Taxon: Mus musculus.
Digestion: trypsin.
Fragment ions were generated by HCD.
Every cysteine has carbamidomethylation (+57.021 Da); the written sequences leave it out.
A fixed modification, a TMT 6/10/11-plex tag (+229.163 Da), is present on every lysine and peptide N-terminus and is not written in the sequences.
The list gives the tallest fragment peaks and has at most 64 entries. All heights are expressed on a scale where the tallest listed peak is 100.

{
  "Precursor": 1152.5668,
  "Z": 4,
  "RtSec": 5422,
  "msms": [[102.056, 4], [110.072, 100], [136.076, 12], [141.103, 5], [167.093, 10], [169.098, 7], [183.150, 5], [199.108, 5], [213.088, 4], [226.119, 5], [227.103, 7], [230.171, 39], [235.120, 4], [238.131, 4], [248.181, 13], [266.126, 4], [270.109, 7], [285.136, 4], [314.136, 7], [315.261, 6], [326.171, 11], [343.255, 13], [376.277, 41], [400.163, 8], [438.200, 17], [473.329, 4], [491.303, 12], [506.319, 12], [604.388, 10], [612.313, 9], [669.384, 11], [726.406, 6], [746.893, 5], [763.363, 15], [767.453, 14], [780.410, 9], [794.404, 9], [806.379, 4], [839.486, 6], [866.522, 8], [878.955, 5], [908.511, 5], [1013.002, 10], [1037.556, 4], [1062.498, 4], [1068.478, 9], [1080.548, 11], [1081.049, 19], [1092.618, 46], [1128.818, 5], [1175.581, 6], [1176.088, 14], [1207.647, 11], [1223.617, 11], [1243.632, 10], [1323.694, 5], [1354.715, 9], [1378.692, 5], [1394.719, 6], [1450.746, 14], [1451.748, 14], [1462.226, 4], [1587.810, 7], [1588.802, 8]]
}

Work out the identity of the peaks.
- 376.277: y1
- 491.303: y2
- 604.388: y3
- 767.453: y4
- 866.522: y5
- 1092.618: y7
- 1207.647: y8
- 1354.715: y9
- 1080.548: y17++
- 343.255: b1
- 506.319: b2
- 669.384: b3
- 726.406: b4
- 839.486: b5
- 908.511: b6-H3PO4
- 1037.556: b7-H3PO4
- 1223.617: b9-H3PO4
- 1450.746: b12-H3PO4
- 1587.810: b13-H3PO4
- 794.404: b13-H3PO4++
- 1013.002: b18-H3PO4++
- 1175.581: b21-H3PO4++
- 315.261: a1
- 141.103: PA-CO internal
- 169.098: PA internal
- 199.108: PT internal
- 213.088: PD internal
- 226.119: PAG internal
- 227.103: PE internal
- 235.120: HP internal
- 266.126: AGH internal
- 270.109: GPD internal
- 285.136: HF internal
- 314.136: DPT internal
- 326.171: DPL internal
- 400.163: HFD internal
- 438.200: PAGPD internal
- 102.056: imm(E)
- 110.072: imm(H)
- 136.076: imm(Y)
- 230.171: whole tag
- 1081.049: y17++ M+1
- 1176.088: b21-H3PO4++ M+1
- 1451.748: b12-H3PO4 M+1
- 1588.802: b13-H3PO4 M+1

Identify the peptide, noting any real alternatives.
LYYGLS(+79.97)EGEVAGHPAGPDPLDPTDLNGAHFDPEVYLDK
Certainty: secure, 99%
Alternative assignments: none

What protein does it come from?
Vacuolar protein sorting-associated protein 51 homolog (Vps51, Q3UVL4), residues 39 to 76.

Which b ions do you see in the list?
b1, b2, b3, b4 and b5.